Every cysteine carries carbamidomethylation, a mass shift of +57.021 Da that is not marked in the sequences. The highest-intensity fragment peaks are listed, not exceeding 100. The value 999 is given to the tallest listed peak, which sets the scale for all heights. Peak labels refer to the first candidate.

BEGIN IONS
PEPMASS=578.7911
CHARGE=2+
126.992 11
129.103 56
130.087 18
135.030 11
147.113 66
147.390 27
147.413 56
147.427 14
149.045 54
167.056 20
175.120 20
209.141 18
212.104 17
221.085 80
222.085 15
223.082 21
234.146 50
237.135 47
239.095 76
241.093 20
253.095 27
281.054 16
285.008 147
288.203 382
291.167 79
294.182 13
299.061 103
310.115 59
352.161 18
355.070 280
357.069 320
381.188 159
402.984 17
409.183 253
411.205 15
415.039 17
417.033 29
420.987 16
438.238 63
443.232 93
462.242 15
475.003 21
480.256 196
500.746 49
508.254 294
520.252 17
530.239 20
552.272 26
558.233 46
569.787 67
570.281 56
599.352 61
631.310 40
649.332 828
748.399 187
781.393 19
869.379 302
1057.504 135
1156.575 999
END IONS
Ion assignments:
y1 +K: 147.113
y2 +S: 234.146
y3 +G: 291.167
y4 +F: 438.238
y5 +N: 552.272
y6 +P: 649.332
y7 +V: 748.399
y8²⁺ +H: 443.232
y9²⁺ +D: 500.746
y10 +G: 1057.504
b4: 409.183
b5 +V: 508.254
y1-NH3: 130.087
y10-H2O²⁺: 520.252
a2: 129.103
a4: 381.188
a5: 480.256
parent-H2O²⁺: 569.787
parent-NH3²⁺: 570.281
parent: 1156.575
int. GDH: 310.115
int. DHV: 352.161
Top hit: VGDHVPNFGSK
Estimated probability: 99%
Modified residues: none
Formula: C51H77N15O16
Calculated mass: 1155.5673 Da
Backbone bonds with an ion: 10 of 10
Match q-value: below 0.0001
Residues whose order the peaks leave open: none

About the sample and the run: Species listed for the study: Spodoptera frugiperda and Trichoplusia ni. Conditions of this sample: strain: High Five; material: cells; extract: tryptic peptides, high pH reversed-phase prefractionated; method: MaxQuant Andromeda peak list, HCD FTMS. Proteins were digested with trypsin. Fragment m/z values are singly charged equivalents where a charge could be assigned, and as recorded otherwise.